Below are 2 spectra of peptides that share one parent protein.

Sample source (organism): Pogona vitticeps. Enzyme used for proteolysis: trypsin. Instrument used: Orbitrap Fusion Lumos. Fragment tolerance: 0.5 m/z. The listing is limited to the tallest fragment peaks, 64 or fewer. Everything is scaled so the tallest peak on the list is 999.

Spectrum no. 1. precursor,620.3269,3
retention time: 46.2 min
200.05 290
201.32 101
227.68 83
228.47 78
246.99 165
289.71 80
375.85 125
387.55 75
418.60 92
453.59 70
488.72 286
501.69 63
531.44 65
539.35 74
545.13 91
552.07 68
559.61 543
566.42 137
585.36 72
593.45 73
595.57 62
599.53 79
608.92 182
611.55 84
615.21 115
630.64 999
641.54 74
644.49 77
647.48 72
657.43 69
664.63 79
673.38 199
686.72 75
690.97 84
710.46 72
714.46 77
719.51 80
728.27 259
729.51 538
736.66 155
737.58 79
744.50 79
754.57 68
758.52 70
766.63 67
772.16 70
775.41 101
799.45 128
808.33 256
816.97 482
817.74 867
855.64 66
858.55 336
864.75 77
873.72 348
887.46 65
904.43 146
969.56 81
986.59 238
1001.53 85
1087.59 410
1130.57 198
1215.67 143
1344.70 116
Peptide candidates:
#1 LLC(cam)QEKTQEVAALEAR (0.99)
Interpreted peaks:
200.05 290 unknown
201.32 101 unknown
227.68 83 unknown
228.47 78 unknown
246.99 165 unknown
289.71 80 unknown
375.85 125 unknown
387.55 75 unknown
418.60 92 unknown
453.59 70 unknown
488.72 286 unknown
501.69 63 unknown
531.44 65 unknown
539.35 74 unknown
545.13 91 unknown
552.07 68 unknown
559.61 543 y(5)
566.42 137 unknown
585.36 72 unknown
593.45 73 unknown
595.57 62 unknown
599.53 79 y(11)-H2O^2
608.92 182 unknown
611.55 84 unknown
615.21 115 b(10)^2
630.64 999 y(6)
641.54 74 unknown
644.49 77 b(5)
647.48 72 unknown
657.43 69 unknown
664.63 79 unknown
673.38 199 unknown
686.72 75 b(12)^2
690.97 84 unknown
710.46 72 unknown
714.46 77 unknown
719.51 80 unknown
728.27 259 unknown
729.51 538 y(7)
736.66 155 unknown
737.58 79 unknown
744.50 79 a(6)
754.57 68 b(6)-H2O
758.52 70 unknown
766.63 67 unknown
772.16 70 unknown
775.41 101 unknown
799.45 128 unknown
808.33 256 unknown
816.97 482 y(14)^2
817.74 867 unknown
855.64 66 b(7)-H2O
858.55 336 y(8)
864.75 77 unknown
873.72 348 y(15)^2
887.46 65 unknown
904.43 146 unknown
969.56 81 y(9)-NH3
986.59 238 y(9)
1001.53 85 b(8)
1087.59 410 y(10)
1130.57 198 b(9)
1215.67 143 y(11)
1344.70 116 y(12)

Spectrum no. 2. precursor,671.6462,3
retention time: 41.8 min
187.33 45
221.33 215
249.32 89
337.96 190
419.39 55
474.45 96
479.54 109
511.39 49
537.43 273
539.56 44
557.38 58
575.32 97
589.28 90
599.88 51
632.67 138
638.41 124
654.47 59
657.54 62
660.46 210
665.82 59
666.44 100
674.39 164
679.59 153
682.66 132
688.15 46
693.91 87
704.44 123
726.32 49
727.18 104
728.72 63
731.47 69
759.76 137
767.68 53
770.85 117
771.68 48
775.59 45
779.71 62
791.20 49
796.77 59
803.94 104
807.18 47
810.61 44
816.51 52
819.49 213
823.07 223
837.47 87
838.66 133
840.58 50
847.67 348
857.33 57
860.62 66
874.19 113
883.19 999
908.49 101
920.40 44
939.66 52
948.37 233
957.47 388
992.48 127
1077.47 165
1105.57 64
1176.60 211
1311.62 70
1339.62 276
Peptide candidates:
#1 TFASGQRDEIAYHGMSSR (0.99)
Interpreted peaks:
187.33 45 unknown
221.33 215 unknown
249.32 89 unknown
337.96 190 y(6)^2
419.39 55 y(7)^2
474.45 96 unknown
479.54 109 unknown
511.39 49 y(9)^2
537.43 273 unknown
539.56 44 unknown
557.38 58 unknown
575.32 97 b(6)-NH3
589.28 90 b(11)^2 or y(16)^3
599.88 51 unknown
632.67 138 unknown
638.41 124 unknown
654.47 59 unknown
657.54 62 unknown
660.46 210 unknown
665.82 59 precursor-H2O^3
666.44 100 unknown
674.39 164 y(6)
679.59 153 unknown
682.66 132 unknown
688.15 46 unknown
693.91 87 unknown
704.44 123 unknown
726.32 49 unknown
727.18 104 unknown
728.72 63 unknown
731.47 69 b(7)-NH3
759.76 137 unknown
767.68 53 b(14)^2
770.85 117 unknown
771.68 48 unknown
775.59 45 y(13)^2
779.71 62 unknown
791.20 49 unknown
796.77 59 unknown
803.94 104 y(14)^2
807.18 47 unknown
810.61 44 unknown
816.51 52 unknown
819.49 213 y(7)-H2O
823.07 223 unknown
837.47 87 y(7)
838.66 133 y(15)-H2O^2
840.58 50 unknown
847.67 348 y(15)^2
857.33 57 unknown
860.62 66 unknown
874.19 113 unknown
883.19 999 y(16)^2
908.49 101 y(8)
920.40 44 b(17)^2
939.66 52 unknown
948.37 233 unknown
957.47 388 unknown
992.48 127 b(9)
1077.47 165 unknown
1105.57 64 b(10)
1176.60 211 b(11)
1311.62 70 unknown
1339.62 276 b(12)

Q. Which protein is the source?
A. Rho guanine nucleotide exchange factor 2 (ARHGEF2, A0ABM5F451).

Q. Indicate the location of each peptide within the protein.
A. LLCQEKTQEVAALEAR (1046-1061), TFASGQRDEIAYHGMSSR (1138-1155).

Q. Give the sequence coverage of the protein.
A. They account for 34 of the protein's 1211 residues (3%).